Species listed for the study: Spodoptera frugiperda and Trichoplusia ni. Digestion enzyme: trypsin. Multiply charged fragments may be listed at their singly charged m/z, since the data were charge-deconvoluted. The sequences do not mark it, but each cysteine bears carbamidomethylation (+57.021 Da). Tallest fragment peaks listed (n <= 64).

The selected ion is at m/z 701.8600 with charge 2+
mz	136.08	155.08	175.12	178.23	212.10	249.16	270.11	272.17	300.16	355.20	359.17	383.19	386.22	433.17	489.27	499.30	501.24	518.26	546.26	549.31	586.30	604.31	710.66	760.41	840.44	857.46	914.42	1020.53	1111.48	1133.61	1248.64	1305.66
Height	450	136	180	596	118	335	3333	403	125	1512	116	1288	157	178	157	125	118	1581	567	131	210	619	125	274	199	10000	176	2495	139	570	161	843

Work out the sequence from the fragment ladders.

The precursor sits at m/z 701.8600 with charge 2+, so the neutral mass is 1401.705 Da.

From the C-terminus, the y series, with water plus one proton (19.018) as its origin:
y1 175.12: +156.10 = R
y2 272.17: +97.05 = P
y3 386.22: +114.05 = N
y4 499.30: +113.08 = L/I
y6 760.41: +261.11 = a gap consistent with F + N
y7 857.46: +97.05 = P
y8 1020.53: +163.07 = Y
y9 1133.61: +113.08 = L/I
y10 1248.64: +115.03 = D
y11 1305.66: +57.02 = G
End of the y ladder to MH+: 97.05 = P

b ladder from the N-terminus, baseline proton = 1.007:
b2 155.08: +154.07 = a gap consistent with G + P
b3 270.11: +115.03 = D
b4 383.19: +113.08 = L/I
b5 546.26: +163.07 = Y

Together the steps give PGDLYP{261.11}LNPR, with each open stretch written as its mass. Any L could be I.

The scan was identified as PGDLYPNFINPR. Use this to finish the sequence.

The gap of 261.11 is NF, calculated 261.111.
Peptide mass: 1401.704 Da (calculated).

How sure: confident, 99%
Peaks accounted for: immonium Y at 136.08, b2 at 155.08, y1 at 175.12, int(PN) at 212.10, b3 at 270.11, y2 at 272.17, a4 at 355.20, int(PNF) at 359.17, b4 at 383.19, y3 at 386.22, y4 at 499.30, a5 at 518.26, b5 at 546.26, int(PNFIN) at 586.30, y6 at 760.41, y7-NH3 at 840.44, y7 at 857.46, y8 at 1020.53, y9 at 1133.61, y10 at 1248.64, y11 at 1305.66